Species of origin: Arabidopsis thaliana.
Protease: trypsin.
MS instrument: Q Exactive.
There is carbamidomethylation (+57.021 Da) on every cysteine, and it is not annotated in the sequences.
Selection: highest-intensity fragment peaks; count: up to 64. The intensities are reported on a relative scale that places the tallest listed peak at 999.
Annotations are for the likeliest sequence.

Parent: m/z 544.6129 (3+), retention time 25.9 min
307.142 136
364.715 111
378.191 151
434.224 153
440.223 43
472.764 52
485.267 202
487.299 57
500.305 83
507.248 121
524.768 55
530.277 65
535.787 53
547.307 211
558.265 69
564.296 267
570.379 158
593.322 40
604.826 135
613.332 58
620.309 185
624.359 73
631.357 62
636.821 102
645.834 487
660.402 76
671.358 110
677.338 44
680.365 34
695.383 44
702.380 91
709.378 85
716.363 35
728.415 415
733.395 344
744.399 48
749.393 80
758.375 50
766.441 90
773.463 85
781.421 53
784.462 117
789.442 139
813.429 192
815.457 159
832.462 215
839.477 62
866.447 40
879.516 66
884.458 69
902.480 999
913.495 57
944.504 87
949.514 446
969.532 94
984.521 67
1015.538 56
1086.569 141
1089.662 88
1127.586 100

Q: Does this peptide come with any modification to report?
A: No, there is none to report.

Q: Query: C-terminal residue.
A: Residue: lysine (K).

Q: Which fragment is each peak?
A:
307.142  y2 +CK
620.309  y5 +LEA
733.395  y6 +L
832.462  y7 +V
969.532  y8 +H
485.267  y8(2+)
535.787  y9(2+) +T
1127.586  y10 +G
564.296  y10(2+)
645.834  y11(2+) +Y
702.380  y12(2+) +I
716.363  y6-NH3
636.821  y11-H2O(2+)

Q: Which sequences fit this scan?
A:
1. NNIYGTHVLLEACK (99%)

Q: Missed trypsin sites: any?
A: Zero.